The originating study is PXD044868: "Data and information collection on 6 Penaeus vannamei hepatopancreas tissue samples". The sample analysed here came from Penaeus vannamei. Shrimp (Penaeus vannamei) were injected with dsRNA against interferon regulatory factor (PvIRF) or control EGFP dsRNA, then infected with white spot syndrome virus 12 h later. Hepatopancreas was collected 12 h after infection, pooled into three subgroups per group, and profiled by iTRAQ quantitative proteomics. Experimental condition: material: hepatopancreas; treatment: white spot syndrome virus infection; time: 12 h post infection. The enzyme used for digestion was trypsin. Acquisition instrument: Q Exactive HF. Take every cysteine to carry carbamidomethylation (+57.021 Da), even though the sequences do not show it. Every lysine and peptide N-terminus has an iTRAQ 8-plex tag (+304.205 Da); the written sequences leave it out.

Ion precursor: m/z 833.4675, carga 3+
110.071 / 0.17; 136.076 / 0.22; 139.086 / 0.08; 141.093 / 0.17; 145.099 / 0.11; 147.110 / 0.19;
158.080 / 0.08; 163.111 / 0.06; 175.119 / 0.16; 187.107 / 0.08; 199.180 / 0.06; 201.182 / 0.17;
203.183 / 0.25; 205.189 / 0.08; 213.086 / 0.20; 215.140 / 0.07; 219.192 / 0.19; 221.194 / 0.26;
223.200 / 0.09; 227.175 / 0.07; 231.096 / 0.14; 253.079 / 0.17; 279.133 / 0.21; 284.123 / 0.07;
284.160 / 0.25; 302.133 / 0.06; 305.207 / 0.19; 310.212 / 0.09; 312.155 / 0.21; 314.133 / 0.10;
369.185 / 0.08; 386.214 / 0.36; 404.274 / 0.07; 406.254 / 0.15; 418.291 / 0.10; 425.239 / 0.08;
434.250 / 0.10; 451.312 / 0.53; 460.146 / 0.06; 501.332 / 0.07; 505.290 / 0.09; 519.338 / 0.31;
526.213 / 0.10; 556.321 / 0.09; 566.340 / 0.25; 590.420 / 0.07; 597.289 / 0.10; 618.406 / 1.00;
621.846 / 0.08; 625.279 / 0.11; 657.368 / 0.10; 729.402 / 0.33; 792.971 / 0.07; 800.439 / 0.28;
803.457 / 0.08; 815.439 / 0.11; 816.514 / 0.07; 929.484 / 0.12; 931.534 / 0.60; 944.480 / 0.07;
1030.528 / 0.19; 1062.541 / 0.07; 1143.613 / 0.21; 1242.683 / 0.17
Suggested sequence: TIVPTDPN[+0.9840]VILTEAYDK, probability 0.90
Modified residues: deamidation on N8 | Mass error: +1.2 ppm | Bond coverage: 13 of 16 | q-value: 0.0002 | Neutral mass: 2497.381 Da | Order not shown by the fragments: P4-T5, P7-N8
Ion assignments:
- 451.312: y1
- 566.340: y2
- 729.402: y3
- 800.439: y4
- 929.484: y5
- 1030.528: y6
- 406.254: b1
- 519.338: b2
- 618.406: b3
- 816.514: b5
- 931.534: b6
- 1143.613: b8
- 1242.683: b9
- 501.332: b2-18
- 590.420: a3
- 199.180: int IL-28
- 213.086: int DP
- 227.175: int IL
- 231.096: int TE
- 284.123: int TEA-18
- 302.133: int TEA
- 310.212: int IVP
- 312.155: int PN[+0.9840]V
- 314.133: int PTD
- 425.239: int PN[+0.9840]VI
- 526.213: int PTDPN[+0.9840]
- 625.279: int PTDPN[+0.9840]V
- 136.076: imm Y